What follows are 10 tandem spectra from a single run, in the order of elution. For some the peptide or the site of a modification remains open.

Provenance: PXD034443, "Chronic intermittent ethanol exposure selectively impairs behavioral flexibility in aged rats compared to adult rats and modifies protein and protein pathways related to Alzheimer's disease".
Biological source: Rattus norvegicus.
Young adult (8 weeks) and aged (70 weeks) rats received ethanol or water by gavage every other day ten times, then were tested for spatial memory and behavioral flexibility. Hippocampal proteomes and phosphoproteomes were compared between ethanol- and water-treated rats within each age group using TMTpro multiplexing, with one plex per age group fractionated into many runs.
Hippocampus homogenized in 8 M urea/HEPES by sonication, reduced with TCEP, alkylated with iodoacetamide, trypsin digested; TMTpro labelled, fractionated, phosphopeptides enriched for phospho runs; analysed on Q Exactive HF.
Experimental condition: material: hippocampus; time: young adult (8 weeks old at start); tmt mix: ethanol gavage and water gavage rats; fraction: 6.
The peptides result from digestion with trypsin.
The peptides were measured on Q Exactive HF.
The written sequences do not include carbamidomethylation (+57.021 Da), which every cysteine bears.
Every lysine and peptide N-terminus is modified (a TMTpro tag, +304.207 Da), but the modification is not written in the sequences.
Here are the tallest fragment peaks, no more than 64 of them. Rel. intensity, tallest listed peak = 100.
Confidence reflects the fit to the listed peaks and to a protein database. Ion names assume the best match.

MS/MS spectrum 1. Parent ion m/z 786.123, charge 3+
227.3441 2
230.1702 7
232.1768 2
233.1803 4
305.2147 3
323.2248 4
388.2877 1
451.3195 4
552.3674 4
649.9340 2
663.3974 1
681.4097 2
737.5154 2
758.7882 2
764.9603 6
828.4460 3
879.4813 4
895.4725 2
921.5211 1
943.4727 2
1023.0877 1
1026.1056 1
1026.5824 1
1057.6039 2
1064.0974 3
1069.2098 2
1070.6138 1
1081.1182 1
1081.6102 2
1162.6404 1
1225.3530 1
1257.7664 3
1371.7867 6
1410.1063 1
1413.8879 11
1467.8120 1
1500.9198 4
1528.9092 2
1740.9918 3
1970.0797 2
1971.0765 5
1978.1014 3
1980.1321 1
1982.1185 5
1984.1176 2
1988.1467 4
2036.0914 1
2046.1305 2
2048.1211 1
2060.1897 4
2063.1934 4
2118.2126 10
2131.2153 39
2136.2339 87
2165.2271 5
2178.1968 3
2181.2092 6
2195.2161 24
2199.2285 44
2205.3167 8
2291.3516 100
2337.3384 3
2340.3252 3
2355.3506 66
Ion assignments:
ion	m/z
b4	1413.8879
b5++	764.9603
y2	552.3674
a5	1500.9198
y1	451.3195
y4	828.4460
b7-CH4SO	1740.9918
tag ion	305.2147
y5	943.4727
b1	737.5154
b3++	649.9340
b5	1528.9092
y3	681.4097
y3-H2O	663.3974
Sequences that fit:
  KKEDDM(ox)ETK - probable
PTMs: oxidation on M6 | Neutral mass: 2355.347 Da

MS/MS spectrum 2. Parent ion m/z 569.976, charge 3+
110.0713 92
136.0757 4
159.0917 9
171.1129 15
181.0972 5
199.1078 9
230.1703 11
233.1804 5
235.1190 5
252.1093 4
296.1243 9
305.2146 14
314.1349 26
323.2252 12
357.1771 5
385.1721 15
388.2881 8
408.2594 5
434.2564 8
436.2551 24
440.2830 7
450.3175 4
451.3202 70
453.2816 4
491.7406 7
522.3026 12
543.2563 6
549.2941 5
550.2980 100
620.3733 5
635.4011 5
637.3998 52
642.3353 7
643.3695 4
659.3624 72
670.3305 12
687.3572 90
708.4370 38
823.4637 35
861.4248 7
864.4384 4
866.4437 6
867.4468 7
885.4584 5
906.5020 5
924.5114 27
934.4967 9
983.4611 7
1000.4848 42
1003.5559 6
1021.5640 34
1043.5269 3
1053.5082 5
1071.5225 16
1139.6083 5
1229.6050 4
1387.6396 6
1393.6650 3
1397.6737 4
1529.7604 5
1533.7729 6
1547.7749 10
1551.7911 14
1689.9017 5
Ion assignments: -
Sequences that fit: no reliable match
Neutral mass: 1706.906 Da

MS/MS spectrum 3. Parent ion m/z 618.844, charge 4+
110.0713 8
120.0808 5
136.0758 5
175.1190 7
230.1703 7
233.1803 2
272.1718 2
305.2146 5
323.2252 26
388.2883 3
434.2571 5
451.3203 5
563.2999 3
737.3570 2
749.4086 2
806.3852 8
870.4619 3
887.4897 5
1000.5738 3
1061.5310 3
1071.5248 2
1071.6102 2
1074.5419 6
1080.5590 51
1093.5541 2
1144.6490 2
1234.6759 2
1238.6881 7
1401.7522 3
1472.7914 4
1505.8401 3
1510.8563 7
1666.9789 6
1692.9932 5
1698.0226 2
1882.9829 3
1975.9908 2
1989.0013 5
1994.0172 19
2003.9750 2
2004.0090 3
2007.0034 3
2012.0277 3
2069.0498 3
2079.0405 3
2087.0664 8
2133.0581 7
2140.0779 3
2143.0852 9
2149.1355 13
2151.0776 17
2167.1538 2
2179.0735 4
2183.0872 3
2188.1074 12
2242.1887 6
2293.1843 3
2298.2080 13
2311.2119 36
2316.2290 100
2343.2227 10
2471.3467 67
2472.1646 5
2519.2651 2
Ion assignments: -
Sequences that fit: no confident match
Neutral mass: 2471.347 Da

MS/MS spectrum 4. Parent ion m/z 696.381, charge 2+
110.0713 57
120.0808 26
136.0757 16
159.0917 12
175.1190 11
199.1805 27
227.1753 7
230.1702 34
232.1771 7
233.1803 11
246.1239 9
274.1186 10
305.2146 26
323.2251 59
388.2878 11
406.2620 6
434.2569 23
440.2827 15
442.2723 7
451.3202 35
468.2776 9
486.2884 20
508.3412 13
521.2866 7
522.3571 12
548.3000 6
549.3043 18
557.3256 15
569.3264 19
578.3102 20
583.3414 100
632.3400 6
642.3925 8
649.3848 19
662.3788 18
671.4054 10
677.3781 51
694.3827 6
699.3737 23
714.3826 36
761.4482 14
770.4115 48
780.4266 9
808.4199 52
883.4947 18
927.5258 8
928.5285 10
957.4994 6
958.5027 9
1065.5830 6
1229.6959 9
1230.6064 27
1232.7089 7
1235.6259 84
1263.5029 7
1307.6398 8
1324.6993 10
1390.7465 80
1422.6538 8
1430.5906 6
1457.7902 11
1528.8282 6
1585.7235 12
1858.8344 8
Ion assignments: -
Sequences that fit: no peptide assigned
Neutral mass: 1390.747 Da

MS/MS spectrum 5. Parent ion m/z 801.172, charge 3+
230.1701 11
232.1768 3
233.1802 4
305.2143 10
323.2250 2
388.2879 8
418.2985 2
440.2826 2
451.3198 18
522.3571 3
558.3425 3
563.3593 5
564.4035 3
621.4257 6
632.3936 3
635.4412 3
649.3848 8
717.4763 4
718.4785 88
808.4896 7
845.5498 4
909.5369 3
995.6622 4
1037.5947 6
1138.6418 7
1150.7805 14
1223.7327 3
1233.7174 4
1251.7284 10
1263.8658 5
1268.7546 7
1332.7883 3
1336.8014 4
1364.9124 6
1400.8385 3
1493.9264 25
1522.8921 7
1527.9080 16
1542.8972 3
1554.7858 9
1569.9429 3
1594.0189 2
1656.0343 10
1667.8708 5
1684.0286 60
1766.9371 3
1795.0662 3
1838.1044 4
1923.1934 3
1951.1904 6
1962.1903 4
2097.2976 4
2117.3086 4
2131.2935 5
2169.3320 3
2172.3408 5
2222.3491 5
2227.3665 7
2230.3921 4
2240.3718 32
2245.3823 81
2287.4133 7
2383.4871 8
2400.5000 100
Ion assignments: -
Sequences that fit: none found
Neutral mass: 2400.494 Da

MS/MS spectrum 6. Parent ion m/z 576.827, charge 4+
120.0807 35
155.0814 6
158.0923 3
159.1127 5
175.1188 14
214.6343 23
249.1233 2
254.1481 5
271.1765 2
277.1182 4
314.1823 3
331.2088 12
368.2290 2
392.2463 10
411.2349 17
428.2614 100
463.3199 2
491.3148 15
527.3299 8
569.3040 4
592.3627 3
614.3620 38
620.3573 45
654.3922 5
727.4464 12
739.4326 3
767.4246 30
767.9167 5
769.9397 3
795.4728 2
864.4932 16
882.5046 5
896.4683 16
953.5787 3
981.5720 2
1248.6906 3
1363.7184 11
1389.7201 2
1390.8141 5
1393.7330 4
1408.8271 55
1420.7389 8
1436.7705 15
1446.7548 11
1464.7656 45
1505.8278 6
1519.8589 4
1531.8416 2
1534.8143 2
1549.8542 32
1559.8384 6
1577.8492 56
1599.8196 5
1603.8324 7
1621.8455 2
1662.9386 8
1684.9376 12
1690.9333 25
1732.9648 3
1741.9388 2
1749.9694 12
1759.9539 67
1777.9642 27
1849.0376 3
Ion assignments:
ion	m/z
y4	428.2614
b13-H2O	1759.9539
b11	1577.8492
y13	1408.8271
b10	1464.7656
b3	620.3573
y6	614.3620
Imm-F	120.0807
a11	1549.8542
b4	767.4246
b13	1777.9642
b12	1690.9333
y4++	214.6343
y4-NH3	411.2349
b5	896.4683
a10	1436.7705
b2	491.3148
y1	175.1188
y15	1684.9376
a13	1749.9694
y3	331.2088
y7	727.4464
b10-H2O	1446.7548
b9	1363.7184
b1	392.2463
y5	527.3299
a12	1662.9386
b11-H2O	1559.8384
internal PG	155.0814
internal VPG	254.1481
y13-H2O	1390.8141
internal PVRDT	569.3040
internal EF	277.1182
y14-H2O	1519.8589
a3	592.3627
y1-NH3	158.0923
a4	739.4326
y3-NH3	314.1823
b8	1248.6906
a2	463.3199
internal EF-CO	249.1233
Sequences that fit:
  SVEFEPVRDTLLSVPGVR - confident
PTMs: only the fixed ones | Neutral mass: 2303.279 Da

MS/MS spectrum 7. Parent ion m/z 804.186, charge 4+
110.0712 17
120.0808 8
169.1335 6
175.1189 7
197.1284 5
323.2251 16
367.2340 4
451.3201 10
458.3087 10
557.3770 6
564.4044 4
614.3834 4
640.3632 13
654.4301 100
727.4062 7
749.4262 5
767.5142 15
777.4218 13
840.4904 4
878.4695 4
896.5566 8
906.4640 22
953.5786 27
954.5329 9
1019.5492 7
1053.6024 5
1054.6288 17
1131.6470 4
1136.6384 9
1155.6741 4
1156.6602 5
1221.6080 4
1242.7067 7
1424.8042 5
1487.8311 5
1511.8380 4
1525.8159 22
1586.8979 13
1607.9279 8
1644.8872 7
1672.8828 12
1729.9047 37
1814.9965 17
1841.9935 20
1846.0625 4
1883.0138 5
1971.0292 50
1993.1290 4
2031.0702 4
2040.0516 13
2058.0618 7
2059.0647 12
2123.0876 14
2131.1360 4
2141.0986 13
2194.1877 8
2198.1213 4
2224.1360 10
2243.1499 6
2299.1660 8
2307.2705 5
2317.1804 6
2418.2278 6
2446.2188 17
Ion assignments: -
Sequences that fit: unidentified
Neutral mass: 3212.715 Da

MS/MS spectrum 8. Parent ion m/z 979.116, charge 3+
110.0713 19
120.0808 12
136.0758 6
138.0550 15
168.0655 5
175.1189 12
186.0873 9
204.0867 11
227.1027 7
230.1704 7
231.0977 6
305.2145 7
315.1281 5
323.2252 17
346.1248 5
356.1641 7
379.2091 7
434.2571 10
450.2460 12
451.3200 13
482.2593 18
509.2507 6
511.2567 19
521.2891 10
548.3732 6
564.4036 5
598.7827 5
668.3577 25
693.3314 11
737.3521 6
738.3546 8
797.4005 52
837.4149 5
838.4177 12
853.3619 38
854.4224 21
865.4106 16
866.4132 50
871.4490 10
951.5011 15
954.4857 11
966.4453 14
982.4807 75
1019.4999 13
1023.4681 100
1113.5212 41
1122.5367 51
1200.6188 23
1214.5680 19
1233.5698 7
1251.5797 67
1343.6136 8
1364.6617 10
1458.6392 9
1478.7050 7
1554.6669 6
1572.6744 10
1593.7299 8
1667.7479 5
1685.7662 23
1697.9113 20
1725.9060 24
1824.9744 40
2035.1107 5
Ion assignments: -
Sequences that fit: unknown
Neutral mass: 2934.326 Da

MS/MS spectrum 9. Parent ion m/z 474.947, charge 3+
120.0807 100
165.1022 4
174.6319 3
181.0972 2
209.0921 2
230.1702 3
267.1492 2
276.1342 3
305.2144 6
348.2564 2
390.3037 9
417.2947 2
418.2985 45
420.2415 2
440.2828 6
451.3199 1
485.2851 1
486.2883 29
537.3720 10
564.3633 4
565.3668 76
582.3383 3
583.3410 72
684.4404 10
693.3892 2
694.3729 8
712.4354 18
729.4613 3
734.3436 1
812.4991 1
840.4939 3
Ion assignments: -
Sequences that fit: unassigned
Neutral mass: 1421.819 Da

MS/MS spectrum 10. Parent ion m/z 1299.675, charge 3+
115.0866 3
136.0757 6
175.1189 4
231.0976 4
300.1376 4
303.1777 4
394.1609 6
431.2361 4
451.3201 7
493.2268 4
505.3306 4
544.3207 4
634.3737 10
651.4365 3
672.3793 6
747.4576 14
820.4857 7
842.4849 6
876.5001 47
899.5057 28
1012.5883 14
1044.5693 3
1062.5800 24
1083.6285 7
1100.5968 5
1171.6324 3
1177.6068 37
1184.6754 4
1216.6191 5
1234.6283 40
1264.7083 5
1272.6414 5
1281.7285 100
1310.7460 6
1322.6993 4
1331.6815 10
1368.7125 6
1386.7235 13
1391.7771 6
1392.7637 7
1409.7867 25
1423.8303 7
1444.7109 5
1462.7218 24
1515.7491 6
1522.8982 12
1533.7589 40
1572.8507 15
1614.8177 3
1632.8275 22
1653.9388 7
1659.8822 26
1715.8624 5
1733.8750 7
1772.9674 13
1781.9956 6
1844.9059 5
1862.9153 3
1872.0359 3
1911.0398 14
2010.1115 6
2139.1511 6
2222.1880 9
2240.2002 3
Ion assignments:
ion	m/z
y12	1281.7285
b5	876.5001
b8	1234.6283
b11	1533.7589
b7	1177.6068
y8	899.5057
y15	1659.8822
y13	1409.7867
b6	1062.5800
b10	1462.7218
b12	1632.8275
y14	1572.8507
b4	747.4576
y9	1012.5883
y16	1772.9674
b9	1331.6815
b3	634.3737
b13	1733.8750
y10	1083.6285
y13-NH3	1392.7637
b11-H2O	1515.7491
y7	842.4849
y13-H2O	1391.7771
y5	672.3793
Imm-Y	136.0757
internal TEY	394.1609
b8-H2O	1216.6191
b14-H2O	1844.9059
b13-H2O	1715.8624
b10-H2O	1444.7109
y12-NH3	1264.7083
y4	544.3207
y3	431.2361
internal PMA	300.1376
internal TE	231.0976
y11	1184.6754
y1	175.1189
b2	505.3306
internal VTEY	493.2268
y2	303.1777
b14	1862.9153
b12-H2O	1614.8177
y17	1872.0359
b6-H2O	1044.5693
Sequences that fit:
  SIELEWDGPMAVTEYVISYQPTALGGLQLQQR - confident
PTMs: only the fixed ones | Neutral mass: 3896.003 Da